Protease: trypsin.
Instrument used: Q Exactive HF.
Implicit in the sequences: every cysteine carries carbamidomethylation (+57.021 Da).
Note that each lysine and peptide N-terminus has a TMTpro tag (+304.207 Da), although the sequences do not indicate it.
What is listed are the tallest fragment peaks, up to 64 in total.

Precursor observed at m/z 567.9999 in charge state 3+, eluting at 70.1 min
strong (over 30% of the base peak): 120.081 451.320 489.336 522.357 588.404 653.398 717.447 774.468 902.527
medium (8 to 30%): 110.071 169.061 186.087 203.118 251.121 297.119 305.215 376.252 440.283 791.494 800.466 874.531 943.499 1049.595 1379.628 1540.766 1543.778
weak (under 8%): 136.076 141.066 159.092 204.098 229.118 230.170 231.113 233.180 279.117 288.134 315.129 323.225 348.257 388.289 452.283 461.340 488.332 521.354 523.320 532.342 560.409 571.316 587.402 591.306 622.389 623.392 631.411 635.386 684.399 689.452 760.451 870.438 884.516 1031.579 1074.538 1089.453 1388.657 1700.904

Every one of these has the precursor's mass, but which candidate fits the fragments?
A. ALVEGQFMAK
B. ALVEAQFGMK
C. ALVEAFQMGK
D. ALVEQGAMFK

A
How many b and y ions does each candidate match? 11 for A, 5 for B, 5 for C and 7 for D.

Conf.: 99%
Peak identities: imm. F (120.081), GQ internal (186.087), VE internal (229.118), FM-CO internal (251.121), FM internal (279.117), EGQ-H2O internal (297.119), whole tag (305.215), EGQ internal (315.129), a1 (348.257), b1 (376.252), y1 (451.320), a2 (461.340), b2 (489.336), y2 (522.357), a3 (560.409), b3 (588.404), y3-H2O (635.386), y3 (653.398), a4 (689.452), b4 (717.447), b5 (774.468), y4 (800.466), a6 (874.531), b6-H2O (884.516), b6 (902.527), b7-H2O (1031.579), b7 (1049.595)